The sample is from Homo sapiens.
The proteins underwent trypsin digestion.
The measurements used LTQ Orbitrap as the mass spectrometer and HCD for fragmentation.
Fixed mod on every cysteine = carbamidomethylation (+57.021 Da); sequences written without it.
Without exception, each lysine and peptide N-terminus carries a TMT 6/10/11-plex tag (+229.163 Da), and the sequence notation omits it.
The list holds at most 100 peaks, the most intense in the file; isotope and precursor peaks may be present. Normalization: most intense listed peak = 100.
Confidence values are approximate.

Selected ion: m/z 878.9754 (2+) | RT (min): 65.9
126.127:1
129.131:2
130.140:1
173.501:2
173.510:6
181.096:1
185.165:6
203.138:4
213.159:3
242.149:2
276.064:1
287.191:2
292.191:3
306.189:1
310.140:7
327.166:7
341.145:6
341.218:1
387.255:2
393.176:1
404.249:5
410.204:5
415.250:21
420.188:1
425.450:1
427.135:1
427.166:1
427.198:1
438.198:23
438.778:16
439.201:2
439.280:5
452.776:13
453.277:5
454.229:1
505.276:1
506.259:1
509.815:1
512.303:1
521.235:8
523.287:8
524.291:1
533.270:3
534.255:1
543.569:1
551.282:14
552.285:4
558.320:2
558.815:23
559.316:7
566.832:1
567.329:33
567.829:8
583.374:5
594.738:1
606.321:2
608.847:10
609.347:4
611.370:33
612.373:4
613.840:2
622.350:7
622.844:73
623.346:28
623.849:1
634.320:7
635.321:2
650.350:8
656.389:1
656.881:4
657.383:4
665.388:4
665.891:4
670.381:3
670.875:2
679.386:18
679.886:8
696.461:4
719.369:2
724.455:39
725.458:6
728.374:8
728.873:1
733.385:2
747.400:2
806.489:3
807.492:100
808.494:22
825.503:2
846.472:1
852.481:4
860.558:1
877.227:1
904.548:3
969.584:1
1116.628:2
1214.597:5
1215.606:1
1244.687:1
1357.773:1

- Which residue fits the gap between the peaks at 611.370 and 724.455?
  The residue matching the gap of 113.085 is leucine or isoleucine (L/I), residue mass 113.084.

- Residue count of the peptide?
  Length: 14 residues.

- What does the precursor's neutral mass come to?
  1755.936 Da, calculated as (m/z − 1.00728) × 2.

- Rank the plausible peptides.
  1. GQPVLT(ph)PPDQLVIA | very high, 99%

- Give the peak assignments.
  203.138 = y2 +IA | 852.481 = y8 | 287.191 = b1 +G | 415.250 = b2 +Q | 512.303 = b3 +P | 611.370 = b4 +V | 724.455 = b5 +L | 1214.597 = b9 | 807.492 = b6-H3PO4 | 904.548 = b7-H3PO4 | 1116.628 = b9-H3PO4 | 1244.687 = b10-H3PO4 | 1357.773 = b11-H3PO4 | 387.255 = a2 | 583.374 = a4 | 696.461 = a5 | 310.140 = internal PPD | 341.145 = internal PDQ | 341.218 = internal QLV | 438.198 = internal PPDQ | 454.229 = internal PDQL | 551.282 = internal PPDQL | 650.350 = internal PPDQLV | 126.127 = reporter ion | 129.131 = reporter ion | 130.140 = reporter ion | 439.201 = internal PPDQ isotope | 552.285 = internal PPDQL isotope | 612.373 = b4 isotope | 725.458 = b5 isotope | 808.494 = b6-H3PO4 isotope | 1215.606 = b9 isotope

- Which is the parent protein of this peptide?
  Protein kinase C alpha type (PRKCA, P17252), residues 633 to 646.

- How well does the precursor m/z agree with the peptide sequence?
  By calculation the m/z is 878.9760, which means an error of -0.7 ppm.

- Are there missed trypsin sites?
  Missed sites: 0.

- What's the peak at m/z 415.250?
  The signal at m/z 415.250 is annotated b2: the first 2 residues (GQ), charge 1+.